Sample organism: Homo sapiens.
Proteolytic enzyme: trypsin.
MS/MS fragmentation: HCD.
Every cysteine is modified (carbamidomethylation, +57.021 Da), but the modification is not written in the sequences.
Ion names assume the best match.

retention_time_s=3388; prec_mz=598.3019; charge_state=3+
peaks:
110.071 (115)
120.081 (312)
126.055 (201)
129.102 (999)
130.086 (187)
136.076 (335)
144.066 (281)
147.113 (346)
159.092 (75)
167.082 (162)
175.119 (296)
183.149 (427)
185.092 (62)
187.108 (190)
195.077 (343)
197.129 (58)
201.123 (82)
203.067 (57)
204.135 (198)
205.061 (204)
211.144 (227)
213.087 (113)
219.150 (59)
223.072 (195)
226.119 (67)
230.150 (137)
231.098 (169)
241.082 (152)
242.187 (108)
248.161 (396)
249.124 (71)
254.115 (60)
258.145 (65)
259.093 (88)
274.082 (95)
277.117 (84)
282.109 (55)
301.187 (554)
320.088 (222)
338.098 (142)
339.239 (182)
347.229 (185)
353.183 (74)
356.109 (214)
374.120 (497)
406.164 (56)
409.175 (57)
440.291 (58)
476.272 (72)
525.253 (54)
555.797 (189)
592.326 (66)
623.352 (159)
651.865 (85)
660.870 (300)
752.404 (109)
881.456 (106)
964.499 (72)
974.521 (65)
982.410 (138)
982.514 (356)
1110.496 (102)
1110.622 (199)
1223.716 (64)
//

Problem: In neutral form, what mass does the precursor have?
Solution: 1791.884 Da. Working: subtract the proton mass 1.00728 from the m/z, then multiply by 3.

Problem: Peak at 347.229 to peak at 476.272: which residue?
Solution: For a gap of 129.043, the match is glutamate (E), with residue mass 129.043.

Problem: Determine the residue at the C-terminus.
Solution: K, that is, lysine.

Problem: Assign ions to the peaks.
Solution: y1 +K at 147.11 | y2 +T at 248.16 | y3 +V at 347.23 | y4 +E at 476.27 | b2 +(+42.01)-ES at 259.09 | b3 +D at 374.12 | y1-H2O at 129.10 | y1-NH3 at 130.09 | y2-H2O at 230.15 | b2-H2O at 241.08 | b3-H2O at 356.11 | a1 at 144.07 | a2 at 231.10 | internal PLK at 339.24 | internal EEF at 406.16 | imm. F at 120.08

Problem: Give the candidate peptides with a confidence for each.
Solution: (+42.01)-ESDVPLKTEEFEVTK, 0.99